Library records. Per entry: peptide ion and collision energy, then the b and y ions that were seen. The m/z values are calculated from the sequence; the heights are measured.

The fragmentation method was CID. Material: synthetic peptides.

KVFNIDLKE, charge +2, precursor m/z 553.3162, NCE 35
228.171  3 (b2+)
276.155  11 (y2+)
375.239  6 (b3+)
389.239  72 (y3+)
479.790  5 (b8++)
489.282  13 (b4+)
504.266  16 (y4+)
602.366  14 (b5+)
617.350  4 (y5+)
717.393  100 (b6+)
731.393  8 (y6+)
830.477  54 (b7+)
878.462  32 (y7+)
958.572  14 (b8+)
977.530  25 (y8+)

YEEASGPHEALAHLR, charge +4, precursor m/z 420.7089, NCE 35
213.135  3 (y3++)
288.203  3 (y2+)
293.113  34 (b2+)
340.714  3 (y6++)
348.530  3 (y9+++)
396.548  22 (y11+++)
425.262  3 (y3+)
463.241  16 (y13+++)
473.764  3 (y8++)
496.299  6 (y4+)
500.704  100 (b9++)
522.291  6 (y9++)
550.802  12 (y10++)
594.318  22 (y11++)
629.836  9 (y12++)

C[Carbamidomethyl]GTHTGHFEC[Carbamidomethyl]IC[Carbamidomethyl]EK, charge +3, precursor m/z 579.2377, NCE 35
218.059  4 (b2+)
275.139  2 (y4++)
276.155  3 (y2+)
319.107  7 (b3+)
355.154  4 (y5++)
376.151  29 (b7++)
419.675  5 (y6++)
436.186  31 (y3+)
449.685  14 (b8++)
456.166  5 (b4+)
493.210  46 (y7++)
514.206  35 (b9++)
549.270  29 (y4+)
557.214  16 (b5+)
561.739  62 (y8++)
590.250  11 (y9++)
594.221  12 (b10++)
614.235  4 (b6+)
640.774  43 (y10++)
650.763  8 (b11++)
709.301  100 (y5+)
730.779  10 (b12++)
751.294  43 (b7+)
759.827  41 (y12++)
788.338  17 (y13++)
795.300  24 (b13++)
838.343  48 (y6+)
898.362  3 (b8+)
985.412  36 (y7+)
1027.405  1 (b9+)
1179.492  1 (y9+)
1300.520  2 (b11+)

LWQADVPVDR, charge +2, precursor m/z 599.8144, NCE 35
175.119  1 (y1+)
290.146  4 (y2+)
300.171  31 (b2+)
386.203  1 (y7++)
389.214  3 (y3+)
428.229  20 (b3+)
450.233  16 (y8++)
486.267  100 (y4+)
499.266  16 (b4+)
543.272  10 (y9++)
585.336  28 (y5+)
614.293  10 (b5+)
700.362  33 (y6+)
713.362  51 (b6+)
771.400  60 (y7+)
810.414  1 (b7+)
899.458  77 (y8+)
909.483  4 (b8+)
1024.510  2 (b9+)

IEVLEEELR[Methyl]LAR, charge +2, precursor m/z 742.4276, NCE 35
243.134  25 (b2+)
246.156  5 (y2+)
342.202  19 (b3+)
359.240  14 (y3+)
386.245  11 (y6++)
450.767  24 (y7++)
455.286  5 (b4+)
515.288  7 (y8++)
529.357  4 (y4+)
563.311  7 (b9++)
571.830  11 (y9++)
584.329  6 (b5+)
619.853  13 (b10++)
621.364  100 (y10++)
642.441  25 (y5+)
655.372  7 (b11++)
685.886  12 (y11++)
713.372  18 (b6+)
771.484  8 (y6+)
842.414  8 (b7+)
900.526  5 (y7+)
955.498  12 (b8+)
1029.569  4 (y8+)
1125.615  26 (b9+)
1142.653  4 (y9+)
1238.699  12 (b10+)
1241.721  2 (y10+)
1309.736  42 (b11+)

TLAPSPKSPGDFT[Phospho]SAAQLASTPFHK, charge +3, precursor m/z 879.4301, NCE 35
284.172  5 (y2+)
286.176  4 (b3+)
315.174  3 (y5++)
348.208  3 (b7++)
358.690  4 (y6++)
383.229  6 (b4+)
391.724  6 (b8++)
394.208  3 (y7++)
431.240  8 (y3+)
440.250  3 (b9++)
450.751  4 (y8++)
468.761  6 (b10++)
470.261  8 (b5+)
514.780  7 (y9++)
526.275  7 (b11++)
528.293  43 (y4+)
550.298  10 (y10++)
567.314  3 (b6+)
585.817  16 (y11++)
599.809  11 (b12++)
629.341  35 (y5+)
690.316  14 (b13++)
695.409  12 (b7+)
716.373  49 (y6+)
719.840  11 (y13++)
733.832  11 (b14++)
769.350  39 (b15++)
782.441  13 (b8+)
787.410  100 (y7+)
793.374  32 (y14++)
804.869  38 (b16++)
850.888  48 (y15++)
868.898  12 (b17++)
900.494  42 (y8+)
925.440  29 (b18++)
927.925  8 (y17++)
936.515  5 (b10+)
960.959  13 (b19++)
971.441  9 (y18++)
1004.475  8 (b20++)
1028.552  33 (y9+)
1035.488  3 (y19++)
1051.542  25 (b11+)
1054.999  34 (b21++)
1084.015  14 (y20++)
1099.589  26 (y10+)
1103.525  5 (b22++)
1127.531  26 (y21++)
1170.627  10 (y11+)
1176.057  19 (y22++)
1177.059  30 (b23++)
1198.610  11 (b12+)
1211.576  23 (y23++)
1245.589  19 (b24++)
1257.659  4 (y12+)
1268.118  1 (y24++)
1379.624  2 (b13+)
1438.673  2 (y13+)
1466.656  2 (b14+)
1537.693  3 (b15+)
1585.741  1 (y14+)
1608.731  5 (b16+)
1700.768  2 (y15+)

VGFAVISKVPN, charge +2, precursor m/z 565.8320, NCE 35
230.114  43 (y2+)
304.166  2 (b3+)
329.182  4 (y3+)
375.203  8 (b4+)
451.279  2 (b9++)
457.277  12 (y4+)
474.271  18 (b5+)
487.787  6 (y9++)
499.805  7 (b10++)
516.298  2 (y10++)
544.309  37 (y5+)
587.355  11 (b6+)
657.393  30 (y6+)
674.387  5 (b7+)
756.461  9 (y7+)
802.482  7 (b8+)
827.499  3 (y8+)
901.551  100 (b9+)
974.567  2 (y9+)

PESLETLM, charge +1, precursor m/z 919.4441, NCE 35
314.135  11 (b3+)
427.219  11 (b4+)
493.233  4 (y4+)
556.261  75 (b5+)
606.317  4 (y5+)
657.309  48 (b6+)
693.349  4 (y6+)
770.393  100 (b7+)

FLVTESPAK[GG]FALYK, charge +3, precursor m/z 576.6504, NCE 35
261.160  9 (b2+)
360.228  2 (b3+)
526.300  3 (y8++)
569.816  3 (y9++)
634.338  2 (y10++)
641.366  2 (y5+)
677.350  1 (b6+)
684.862  13 (y11++)
734.396  100 (y12++)
790.938  2 (y13++)
791.419  2 (b13++)

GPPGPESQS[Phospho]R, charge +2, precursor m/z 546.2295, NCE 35
155.081  3 (b2+)
175.119  5 (y1+)
252.134  8 (b3+)
309.156  17 (b4+)
342.117  3 (y2+)
343.629  3 (y5++)
392.155  2 (y6++)
406.208  2 (b5+)
420.666  100 (y7++)
469.192  74 (y8++)
470.176  3 (y3+)
517.719  13 (y9++)
535.251  15 (b6+)
557.208  10 (y4+)
622.283  3 (b7+)
686.250  8 (y5+)
750.342  3 (b8+)
783.303  18 (y6+)
840.325  41 (y7+)
917.340  1 (b9+)
937.378  67 (y8+)

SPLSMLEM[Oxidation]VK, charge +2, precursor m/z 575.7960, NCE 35
185.092  7 (b2+)
246.181  3 (y2+)
298.176  22 (b3+)
383.696  2 (y6++)
385.208  18 (b4+)
393.217  17 (y3+)
427.212  2 (y7++)
483.754  17 (y8++)
516.249  13 (b5+)
522.259  44 (y4+)
532.280  34 (y9++)
629.333  18 (b6+)
635.343  65 (y5+)
758.375  9 (b7+)
766.384  58 (y6+)
853.416  100 (y7+)
905.411  5 (b8+)
966.500  30 (y8+)
1004.479  16 (b9+)

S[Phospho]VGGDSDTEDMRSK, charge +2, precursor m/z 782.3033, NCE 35
234.145  3 (y2+)
381.117  1 (b4+)
390.246  4 (y3+)
496.144  3 (b5+)
521.286  47 (y4+)
534.735  20 (y9++)
583.176  3 (b6+)
592.248  9 (y10++)
620.759  22 (y11++)
636.313  21 (y5+)
649.270  100 (y12++)
698.804  71 (y13++)
709.250  4 (b13++)
765.356  21 (y6+)
799.251  1 (b8+)
866.404  33 (y7+)
928.293  5 (b9+)
981.431  5 (y8+)
1043.320  11 (b10+)
1068.463  30 (y9+)
1183.490  3 (y10+)
1240.511  4 (y11+)
1330.462  2 (b12+)
1417.494  3 (b13+)

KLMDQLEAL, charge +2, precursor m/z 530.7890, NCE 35
203.139  33 (y2+)
242.186  3 (b2+)
332.182  8 (y3+)
365.202  2 (b6++)
373.227  19 (b3+)
429.723  14 (b7++)
445.266  11 (y4+)
465.242  100 (b8++)
488.254  9 (b4+)
573.324  5 (y5+)
616.312  13 (b5+)
688.351  16 (y6+)
729.396  27 (b6+)
819.392  3 (y7+)
858.439  97 (b7+)
929.476  88 (b8+)

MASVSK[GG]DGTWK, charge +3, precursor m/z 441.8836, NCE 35
147.113  2 (y1+)
203.085  21 (b2+)
290.117  4 (b3+)
303.648  1 (y5++)
333.192  7 (y2+)
359.681  3 (b6++)
389.185  4 (b4+)
417.195  24 (b7++)
424.717  17 (y6++)
434.240  3 (y3+)
468.233  31 (y7++)
476.217  2 (b5+)
491.261  19 (y4+)
517.767  17 (y8++)
561.283  98 (y9++)
589.269  4 (b10++)
596.801  100 (y10++)
606.288  32 (y5+)
848.426  2 (y6+)
935.458  6 (y7+)